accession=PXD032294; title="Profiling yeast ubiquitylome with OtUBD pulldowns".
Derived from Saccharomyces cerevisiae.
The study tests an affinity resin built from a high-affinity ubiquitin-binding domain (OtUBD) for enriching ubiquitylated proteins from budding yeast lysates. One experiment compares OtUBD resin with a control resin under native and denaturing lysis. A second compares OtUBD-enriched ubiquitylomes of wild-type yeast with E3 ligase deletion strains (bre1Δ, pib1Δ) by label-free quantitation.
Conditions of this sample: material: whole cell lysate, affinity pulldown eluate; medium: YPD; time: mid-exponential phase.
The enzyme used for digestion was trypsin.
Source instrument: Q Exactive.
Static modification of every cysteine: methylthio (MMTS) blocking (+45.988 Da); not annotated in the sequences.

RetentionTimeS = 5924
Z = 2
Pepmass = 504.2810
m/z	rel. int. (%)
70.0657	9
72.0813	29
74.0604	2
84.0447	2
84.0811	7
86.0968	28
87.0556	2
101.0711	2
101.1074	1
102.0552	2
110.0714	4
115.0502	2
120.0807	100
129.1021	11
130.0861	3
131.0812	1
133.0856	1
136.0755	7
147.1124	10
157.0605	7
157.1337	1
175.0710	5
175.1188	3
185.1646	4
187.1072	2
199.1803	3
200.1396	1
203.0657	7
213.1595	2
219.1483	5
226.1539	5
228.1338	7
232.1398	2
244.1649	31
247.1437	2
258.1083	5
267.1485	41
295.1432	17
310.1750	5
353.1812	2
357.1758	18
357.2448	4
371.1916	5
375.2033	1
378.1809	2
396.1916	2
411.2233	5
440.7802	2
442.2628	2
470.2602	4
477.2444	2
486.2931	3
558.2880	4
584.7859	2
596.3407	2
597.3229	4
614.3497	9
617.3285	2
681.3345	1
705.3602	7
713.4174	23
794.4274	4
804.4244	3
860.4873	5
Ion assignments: 147.1124: y1+ | 244.1649: y2+ | 357.2448: y3+ | 486.2931: y4+ | 614.3497: y5+ | 713.4174: y6+ | 860.4873: y7+ | 295.1432: b2+ | 129.1021: y1-H2O+ | 130.0861: y1-NH3+ | 226.1539: y2-H2O+ | 596.3407: y5-H2O+ | 597.3229: y5-NH3+ | 267.1485: a2+ | 200.1396: int(VQ-CO) | 219.1483: int(FV-CO) | 228.1338: int(VQ) | 247.1437: int(FV) | 258.1083: int(QE) | 353.1812: int(QEI-H2O) | 357.1758: int(VQE) | 371.1916: int(QEI) | 375.2033: int(FVQ) | 470.2602: int(VQEI) | 70.0657: Imm-P | 72.0813: Imm-V | 84.0447: Imm-E-H2O | 84.0811: Imm-K-NH3 | 86.0968: Imm-L/I | 101.0711: Imm-Q | 101.1074: Imm-K | 102.0552: Imm-E | 120.0807: Imm-F
Sequence: FFVQEIPK (prob. 99%)
Modifications: none
Formula: C50H74N10O12
Calculated mass: 1006.5488 Da
Mass error: -1.3 ppm
Matched intensity: 80%
Backbone bonds with an ion: 7 of 7
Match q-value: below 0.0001
Source protein: mRNA cap guanine-N(7) methyltransferase (ABD1, P32783)
Location: 375-382
Probably co-isolated: SDVFFTYK [z=2] - 203.0657: b2+ | 310.1750: y2+ | 411.2233: y3+ | 558.2880: y4+ | 705.3602: y5+ | 804.4244: y6+